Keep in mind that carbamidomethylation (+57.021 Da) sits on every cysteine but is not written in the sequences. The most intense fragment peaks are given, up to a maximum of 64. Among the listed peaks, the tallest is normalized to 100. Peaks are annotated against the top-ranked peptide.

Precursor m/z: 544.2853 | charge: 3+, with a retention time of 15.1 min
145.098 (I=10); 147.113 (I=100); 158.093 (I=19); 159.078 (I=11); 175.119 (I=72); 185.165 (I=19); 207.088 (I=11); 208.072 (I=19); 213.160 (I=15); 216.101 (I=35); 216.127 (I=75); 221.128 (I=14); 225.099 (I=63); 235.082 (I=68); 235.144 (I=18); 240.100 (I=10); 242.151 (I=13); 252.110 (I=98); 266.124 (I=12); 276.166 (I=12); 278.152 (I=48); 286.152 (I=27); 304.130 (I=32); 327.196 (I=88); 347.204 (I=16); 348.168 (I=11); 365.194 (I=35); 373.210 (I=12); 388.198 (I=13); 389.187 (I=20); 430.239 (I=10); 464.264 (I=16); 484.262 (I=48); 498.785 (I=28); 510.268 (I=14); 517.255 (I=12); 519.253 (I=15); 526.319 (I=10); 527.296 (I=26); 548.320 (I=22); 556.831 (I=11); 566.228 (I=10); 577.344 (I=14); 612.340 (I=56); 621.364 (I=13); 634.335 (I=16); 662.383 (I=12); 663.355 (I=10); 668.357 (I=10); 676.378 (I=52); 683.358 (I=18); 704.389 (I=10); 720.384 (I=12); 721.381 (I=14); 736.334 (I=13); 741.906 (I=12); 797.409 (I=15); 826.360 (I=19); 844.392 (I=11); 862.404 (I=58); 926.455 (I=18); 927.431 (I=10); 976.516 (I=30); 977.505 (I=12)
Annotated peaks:
  158.093 y1-NH3+
  175.119 y1+
  235.082 b2-NH3+
  252.110 b2+
  276.166 y2+
  347.204 y3+
  348.168 b3-NH3+
  365.194 b3+
  464.264 b4+
  484.262 y4+
  510.268 b9++
  577.344 b5+
  683.358 y6+
  797.409 y7+
  926.455 y8+
Rank 1: NHIVLQENAQHATR
Posterior probability: 99%
Monoisotopic mass: 1629.8336 Da
Precursor error: +0.3 ppm
Explained intensity: 29%
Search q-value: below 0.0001
Protein: CWF19-like protein 1 (CWF19L1, E1BG07)
Measured neutral mass: 1629.834 Da

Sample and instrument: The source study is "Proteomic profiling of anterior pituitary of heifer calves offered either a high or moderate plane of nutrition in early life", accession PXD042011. Organism(s): Bos taurus. Experimental condition: material: anterior pituitary; time: 21 weeks of age. The digestion used trypsin. Acquired on Q Exactive HF with HCD.